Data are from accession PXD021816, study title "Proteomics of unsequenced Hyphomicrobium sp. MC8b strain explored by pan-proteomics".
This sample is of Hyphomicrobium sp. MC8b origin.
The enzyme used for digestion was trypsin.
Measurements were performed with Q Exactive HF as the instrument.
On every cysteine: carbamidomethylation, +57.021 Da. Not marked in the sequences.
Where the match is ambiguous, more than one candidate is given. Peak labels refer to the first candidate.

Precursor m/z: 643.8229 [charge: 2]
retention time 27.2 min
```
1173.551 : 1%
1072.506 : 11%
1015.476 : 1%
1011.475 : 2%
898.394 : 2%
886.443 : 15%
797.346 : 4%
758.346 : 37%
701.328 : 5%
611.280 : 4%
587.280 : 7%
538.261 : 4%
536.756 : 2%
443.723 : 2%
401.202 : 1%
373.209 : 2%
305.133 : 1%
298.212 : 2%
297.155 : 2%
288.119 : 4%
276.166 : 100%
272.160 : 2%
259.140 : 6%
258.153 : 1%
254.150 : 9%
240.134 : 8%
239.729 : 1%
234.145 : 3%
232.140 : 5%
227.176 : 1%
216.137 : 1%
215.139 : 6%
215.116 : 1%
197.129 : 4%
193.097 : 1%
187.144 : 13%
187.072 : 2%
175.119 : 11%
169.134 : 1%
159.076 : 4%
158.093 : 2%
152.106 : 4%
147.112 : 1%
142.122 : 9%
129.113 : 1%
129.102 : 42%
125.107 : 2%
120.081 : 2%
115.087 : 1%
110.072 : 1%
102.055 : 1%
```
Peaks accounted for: E immonium = 102.055, F immonium = 120.081, R immonium = 129.113, y1-NH3 = 158.093, int TG = 159.076, y1 = 175.119, int GE = 187.072, a2 = 187.144, b2-H2O = 197.129, b2 = 215.139, b3-H2O = 254.150, y2-H2O = 258.153, y2-NH3 = 259.140, b3 = 272.160, y2 = 276.166, int TGE = 288.119, a4 = 373.209, b4 = 401.202, y7²⁺ = 443.723, y9²⁺ = 536.756, y4 = 538.261, y10²⁺ = 587.280, y5 = 701.328, y6 = 758.346, y7 = 886.443, b9 = 1011.475, y8 = 1015.476, y9 = 1072.506, y10 = 1173.551
Rank 1: LTGEKGYFDTR - confident, 99%
Chemical formula: C57H87N15O19
Calculated monoisotopic mass: 1285.6303 Da
Cleavages seen: 9 of 10
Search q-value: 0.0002
Observed mass: 1285.631 Da